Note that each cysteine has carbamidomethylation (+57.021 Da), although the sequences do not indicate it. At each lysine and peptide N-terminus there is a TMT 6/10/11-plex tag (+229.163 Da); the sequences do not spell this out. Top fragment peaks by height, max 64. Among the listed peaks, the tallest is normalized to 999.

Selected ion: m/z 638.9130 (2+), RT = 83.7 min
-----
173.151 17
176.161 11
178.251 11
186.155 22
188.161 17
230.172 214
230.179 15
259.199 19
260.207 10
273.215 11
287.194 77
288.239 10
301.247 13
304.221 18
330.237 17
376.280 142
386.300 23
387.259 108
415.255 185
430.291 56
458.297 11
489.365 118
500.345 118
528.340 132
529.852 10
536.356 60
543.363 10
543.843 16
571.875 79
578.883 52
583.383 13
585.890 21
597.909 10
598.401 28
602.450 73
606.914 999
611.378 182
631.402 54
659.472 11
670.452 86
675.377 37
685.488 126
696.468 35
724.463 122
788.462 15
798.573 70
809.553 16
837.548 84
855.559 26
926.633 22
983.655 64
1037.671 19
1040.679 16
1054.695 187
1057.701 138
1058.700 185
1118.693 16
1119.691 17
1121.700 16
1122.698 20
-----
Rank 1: GQLM(+15.99)ILK - confident
Chemical formula: C52[13C]8H107N11[15N]2O14S | Bond coverage: 6 of 6 | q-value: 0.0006 | Protein match: Probable transcriptional regulatory protein Dhaf_3629 (Dhaf_3629, B8FQV9) | Precursor neutral mass: 1275.811 Da
Assigned peaks:
intact tag: 230.172
a1: 259.199
b1: 287.194
y1: 376.280
a2: 387.259
b2: 415.255
y2: 489.365
a3: 500.345
b3: 528.340
y3: 602.450
prec-CH4SO²⁺: 606.914
b4-CH4SO: 611.378
b4: 675.377
y4-CH4SO: 685.488
b5-CH4SO: 724.463
b5: 788.462
y5-CH4SO: 798.573
b6-CH4SO: 837.548
y6-CH4SO: 926.633

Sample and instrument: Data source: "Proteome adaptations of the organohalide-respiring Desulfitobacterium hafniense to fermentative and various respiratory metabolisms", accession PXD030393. Taxon: Desulfitobacterium hafniense DCB-2. Experimental condition: strain: DCB-2; material: cells; extract: OFF-Gel peptide fraction; fraction: 12. Digestion protease: trypsin. Spectra were acquired by HCD fragmentation; the instrument was Orbitrap Fusion Lumos.